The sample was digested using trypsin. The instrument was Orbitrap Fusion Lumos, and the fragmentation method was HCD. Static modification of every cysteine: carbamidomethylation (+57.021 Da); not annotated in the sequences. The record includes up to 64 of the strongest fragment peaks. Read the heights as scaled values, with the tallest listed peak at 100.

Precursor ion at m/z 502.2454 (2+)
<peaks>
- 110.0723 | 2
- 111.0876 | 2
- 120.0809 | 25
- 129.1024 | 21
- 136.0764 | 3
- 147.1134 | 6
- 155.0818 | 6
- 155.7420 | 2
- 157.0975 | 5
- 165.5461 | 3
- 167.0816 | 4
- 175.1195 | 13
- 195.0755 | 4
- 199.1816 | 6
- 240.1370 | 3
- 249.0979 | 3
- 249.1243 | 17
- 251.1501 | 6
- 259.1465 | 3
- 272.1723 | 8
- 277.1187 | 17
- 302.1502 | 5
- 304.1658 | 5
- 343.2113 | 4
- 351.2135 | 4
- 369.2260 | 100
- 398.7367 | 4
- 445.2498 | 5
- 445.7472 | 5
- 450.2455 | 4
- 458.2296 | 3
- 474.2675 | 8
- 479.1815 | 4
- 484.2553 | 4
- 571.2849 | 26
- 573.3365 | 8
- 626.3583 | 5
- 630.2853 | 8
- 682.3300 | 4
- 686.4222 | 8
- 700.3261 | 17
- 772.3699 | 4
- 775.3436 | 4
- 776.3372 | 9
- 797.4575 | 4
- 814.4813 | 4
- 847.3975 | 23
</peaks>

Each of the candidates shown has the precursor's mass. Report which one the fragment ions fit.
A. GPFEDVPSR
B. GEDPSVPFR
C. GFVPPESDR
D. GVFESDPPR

Answer: D
Matches among the b and y ions: 3 for A, 1 for B, 3 for C and 9 for D.

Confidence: high
Assigned peaks:
120.0809  imm F
129.1024  a2
157.0975  b2
175.1195  y1
249.1243  internal-FE-CO
272.1723  y2
277.1187  internal-FE
304.1658  b3
351.2135  y3-H2O
369.2260  y3
479.1815  internal-FESD
484.2553  y4
571.2849  y5
700.3261  y6
847.3975  y7